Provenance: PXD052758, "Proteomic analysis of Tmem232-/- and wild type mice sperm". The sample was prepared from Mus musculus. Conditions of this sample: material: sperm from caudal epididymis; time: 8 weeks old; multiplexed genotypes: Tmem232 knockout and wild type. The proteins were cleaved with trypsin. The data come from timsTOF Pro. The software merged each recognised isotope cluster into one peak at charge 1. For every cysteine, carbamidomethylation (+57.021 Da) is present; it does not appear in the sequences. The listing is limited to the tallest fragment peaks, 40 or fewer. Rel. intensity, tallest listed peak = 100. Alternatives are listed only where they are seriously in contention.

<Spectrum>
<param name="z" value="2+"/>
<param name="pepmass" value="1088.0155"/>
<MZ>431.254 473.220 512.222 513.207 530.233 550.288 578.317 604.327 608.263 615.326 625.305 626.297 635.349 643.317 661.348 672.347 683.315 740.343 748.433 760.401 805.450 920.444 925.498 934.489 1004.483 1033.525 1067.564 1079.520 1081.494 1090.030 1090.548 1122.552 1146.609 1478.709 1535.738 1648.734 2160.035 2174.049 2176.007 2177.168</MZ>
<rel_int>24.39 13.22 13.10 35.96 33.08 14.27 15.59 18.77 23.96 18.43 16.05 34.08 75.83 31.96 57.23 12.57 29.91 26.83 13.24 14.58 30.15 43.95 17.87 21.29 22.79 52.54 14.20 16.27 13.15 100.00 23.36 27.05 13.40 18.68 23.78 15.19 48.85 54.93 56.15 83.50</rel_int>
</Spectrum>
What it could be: {"STSQGFCFNILCVGETGIGK": "probable, 90%"}
PTMs: only the fixed ones | Formula: C93H147N25O31S2 | Precursor error: +1.3 ppm | Explained intensity: 17% | Bonds covered: 6 of 19 | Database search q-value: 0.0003 | From protein: Septin-11 (Septin11, Q8C1B7) | Organism: Mus musculus | Observed mass: 2174.016 Da
Marked peaks:
* 604.327 = y6
* 608.263 = b6
* 661.348 = y7
* 920.444 = y9
* 1033.525 = y10
* 1146.609 = y11